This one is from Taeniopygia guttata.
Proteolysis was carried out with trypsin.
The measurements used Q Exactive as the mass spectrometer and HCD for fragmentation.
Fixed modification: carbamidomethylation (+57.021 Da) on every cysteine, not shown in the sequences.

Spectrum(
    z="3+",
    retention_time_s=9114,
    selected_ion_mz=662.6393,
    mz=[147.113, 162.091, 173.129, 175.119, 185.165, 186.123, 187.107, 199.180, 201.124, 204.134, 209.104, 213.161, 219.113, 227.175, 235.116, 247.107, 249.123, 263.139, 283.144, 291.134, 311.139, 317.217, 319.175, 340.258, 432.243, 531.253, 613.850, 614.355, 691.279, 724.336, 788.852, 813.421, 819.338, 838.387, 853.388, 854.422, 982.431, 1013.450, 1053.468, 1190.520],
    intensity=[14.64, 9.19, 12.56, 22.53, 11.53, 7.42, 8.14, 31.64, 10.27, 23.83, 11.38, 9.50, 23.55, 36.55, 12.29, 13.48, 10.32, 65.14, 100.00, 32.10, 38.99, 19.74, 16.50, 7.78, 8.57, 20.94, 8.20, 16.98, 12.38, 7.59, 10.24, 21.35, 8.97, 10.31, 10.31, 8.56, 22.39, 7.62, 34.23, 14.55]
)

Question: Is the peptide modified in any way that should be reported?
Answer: No reportable modification.

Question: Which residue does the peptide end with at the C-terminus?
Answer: That is arginine (R).

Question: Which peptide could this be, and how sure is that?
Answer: {"YFVSIDAHAEECFLER": 0.99}

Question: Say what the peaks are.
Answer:
y1	175.12
a2	283.14
b2	311.14
y5	724.34
y13^2+	788.85
y14^2+	838.39
y6	853.39
y7	982.43
y8	1053.47
y9	1190.52

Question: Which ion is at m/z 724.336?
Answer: Ion: y5. m/z: 724.336. Corresponds to the last 5 residues (CFLER), charge 1+.

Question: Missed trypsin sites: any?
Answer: The peptide contains none.